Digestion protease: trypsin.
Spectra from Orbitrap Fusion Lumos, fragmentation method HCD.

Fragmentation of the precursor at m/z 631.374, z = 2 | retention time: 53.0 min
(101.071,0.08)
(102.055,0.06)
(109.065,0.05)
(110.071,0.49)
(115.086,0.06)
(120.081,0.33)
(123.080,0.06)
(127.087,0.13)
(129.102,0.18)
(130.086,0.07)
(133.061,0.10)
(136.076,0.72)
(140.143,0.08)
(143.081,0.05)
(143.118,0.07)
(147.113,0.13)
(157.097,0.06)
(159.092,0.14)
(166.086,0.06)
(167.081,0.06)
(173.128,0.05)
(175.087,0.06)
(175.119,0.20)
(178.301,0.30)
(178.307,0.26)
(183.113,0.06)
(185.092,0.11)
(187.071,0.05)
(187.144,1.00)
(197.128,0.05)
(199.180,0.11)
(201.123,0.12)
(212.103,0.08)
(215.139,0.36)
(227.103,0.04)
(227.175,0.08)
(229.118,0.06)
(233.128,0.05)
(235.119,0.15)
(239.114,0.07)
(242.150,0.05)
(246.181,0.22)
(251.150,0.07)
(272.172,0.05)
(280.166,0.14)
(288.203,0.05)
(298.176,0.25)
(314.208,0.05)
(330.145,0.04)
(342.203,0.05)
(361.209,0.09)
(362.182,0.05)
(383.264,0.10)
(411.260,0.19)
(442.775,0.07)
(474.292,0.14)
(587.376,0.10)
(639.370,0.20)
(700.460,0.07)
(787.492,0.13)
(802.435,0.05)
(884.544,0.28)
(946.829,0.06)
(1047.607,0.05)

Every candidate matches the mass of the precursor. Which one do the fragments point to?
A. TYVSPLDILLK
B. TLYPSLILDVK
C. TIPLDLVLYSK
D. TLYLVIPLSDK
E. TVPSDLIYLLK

B, TLYPSLILDVK. Matched b and y ions: 1 for A, 11 for B, 3 for C, 5 for D and 3 for E.

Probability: 99%
Fragment annotation: 129.10 y1-H2O | 130.09 y1-NH3 | 136.08 Y immonium | 147.11 y1 | 187.14 a2 | 197.13 b2-H2O | 215.14 b2 | 246.18 y2 | 280.17 internal-PSL-H2O | 298.18 internal-PSL | 314.21 internal-SLI | 342.20 internal-ILD | 361.21 y3 | 411.26 internal-PSLI | 442.78 y8^2 | 474.29 y4 | 587.38 y5 | 639.37 internal-PSLILD | 700.46 y6 | 787.49 y7 | 884.54 y8 | 1047.61 y9